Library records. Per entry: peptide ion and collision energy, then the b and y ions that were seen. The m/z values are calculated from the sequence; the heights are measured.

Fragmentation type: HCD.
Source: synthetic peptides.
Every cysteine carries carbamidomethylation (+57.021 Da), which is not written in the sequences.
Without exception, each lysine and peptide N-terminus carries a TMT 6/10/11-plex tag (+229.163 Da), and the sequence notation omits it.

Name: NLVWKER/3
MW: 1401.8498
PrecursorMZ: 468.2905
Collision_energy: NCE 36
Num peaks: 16
175.1190 100 y1
304.1616 7 y2
331.2133 3 y3++
344.2131 51 b1
424.2530 10 y4++
457.2972 83 b2
473.7872 11 y5++
530.3292 19 y6++
550.3550 43 b5++
556.3656 51 b3
614.8763 81 b6++
661.4194 6 y3
742.4449 11 b4
847.4988 14 y4
946.5671 7 y5
1059.6512 4 y6

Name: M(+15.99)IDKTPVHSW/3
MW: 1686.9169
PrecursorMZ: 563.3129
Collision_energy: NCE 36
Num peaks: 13
205.0972 21 y1
292.1292 27 y2
377.2056 4 b1
429.1881 14 y3
481.7909 10 b4++
490.2897 2 b2
532.3148 42 b5++
542.3110 18 y7++
580.8411 5 b6++
605.3166 7 b3
625.3093 4 y5
630.3753 100 b7++
698.9048 4 b8++

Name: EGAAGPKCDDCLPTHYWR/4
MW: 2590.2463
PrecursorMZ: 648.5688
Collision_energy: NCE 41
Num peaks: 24
175.1190 23 y1
331.1639 21 y4++
359.2128 12 b1
361.1983 16 y2
381.6877 5 y5++
416.2343 15 b2
430.2141 5 y6++
487.2714 62 b3
524.2616 31 y3
535.3240 47 b7++
558.3085 37 b4
615.3300 42 b5
661.3205 25 y4
672.8527 27 b9++
702.3347 1 y15+++
730.3662 100 b10++
744.3590 2 b16+++
762.3682 23 y5
810.3815 26 b11++
859.4210 83 y6
866.9236 4 b12++
972.5050 4 y7
1132.5356 2 y8
1362.5896 1 y10

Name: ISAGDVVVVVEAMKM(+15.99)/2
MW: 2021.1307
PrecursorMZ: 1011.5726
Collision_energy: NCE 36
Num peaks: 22
166.0532 2 y1
343.2543 57 b1
430.2863 29 b2
501.3234 14 b3
523.3112 9 y2
558.3448 10 b4
654.3516 4 y3
673.3718 100 b5
725.3887 9 y4
772.4402 48 b6
854.4313 5 y5
871.5087 53 b7
929.0496 26 b14++
953.4998 5 y6
970.5771 43 b8
1052.5681 4 y7
1069.6455 29 b9
1151.6366 3 y8
1168.7139 11 b10
1297.7565 10 b11
1368.7936 7 b12
1499.8341 2 b13

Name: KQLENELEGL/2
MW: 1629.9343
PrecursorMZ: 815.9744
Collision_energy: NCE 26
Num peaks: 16
132.1019 2 y1
189.1234 2 y2
318.1660 2 y3
431.2500 1 y4
536.3318 8 b5++
587.4281 3 b1
600.8531 57 b6++
657.3951 57 b7++
715.4867 2 b2
721.9164 100 b8++
750.4271 32 b9++
828.5707 2 b3
957.6133 3 b4
1071.6562 2 b5
1200.6989 4 b6
1313.7830 3 b7

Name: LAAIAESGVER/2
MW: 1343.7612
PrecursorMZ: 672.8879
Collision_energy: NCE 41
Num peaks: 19
175.1190 100 y1
304.1616 9 y2
343.2543 66 b1
403.2299 4 y3
414.2914 61 b2
460.2514 11 y4
485.3285 92 b3
547.2834 58 y5
598.4125 67 b4
669.4497 45 b5
676.3260 9 y6
747.3632 20 y7
798.4922 25 b6
860.4472 14 y8
885.5243 12 b7
931.4843 22 y9
942.5458 17 b8
1002.5214 43 y10
1041.6141 3 b9

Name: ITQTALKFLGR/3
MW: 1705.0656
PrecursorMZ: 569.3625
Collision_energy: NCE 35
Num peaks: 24
175.1190 69 y1
232.1404 18 y2
343.2543 61 b1
345.2245 10 y3
425.2790 6 y5++
444.3019 13 b2
481.8211 14 y6++
492.2929 15 y4
517.3396 14 y7++
567.8635 18 y8++
572.3605 17 b3
607.8973 100 b7++
631.8928 16 y9++
673.4082 13 b4
681.4315 43 b8++
682.4166 90 y10++
737.9735 24 b9++
744.4453 15 b5
766.4843 49 b10++
849.5508 4 y5
857.5294 3 b6
962.6348 3 y6
1033.6720 2 y7
1134.7196 2 y8

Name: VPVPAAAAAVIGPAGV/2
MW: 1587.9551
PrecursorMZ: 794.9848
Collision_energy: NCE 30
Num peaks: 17
175.1077 2 y2
246.1448 5 y3
329.2386 18 b1
343.1976 91 y4
400.2191 100 y5
426.2914 2 b2
513.3031 35 y6
525.3598 27 b3
612.3715 4 y7
693.4497 7 b5
764.4868 13 b6
835.5239 13 b7
906.5610 16 b8
977.5981 49 b9
1076.6665 71 b10
1189.7506 51 b11
1246.7721 38 b12

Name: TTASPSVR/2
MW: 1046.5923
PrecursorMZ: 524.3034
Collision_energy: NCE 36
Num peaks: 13
175.1190 100 y1
274.1874 7 y2
331.2179 21 b1
432.2656 12 b2
458.2722 13 y4
503.3027 35 b3
545.3042 11 y5
590.3347 90 b4
616.3413 15 y6
687.3875 2 b5
717.3890 39 y7
774.4195 73 b6
873.4879 30 b7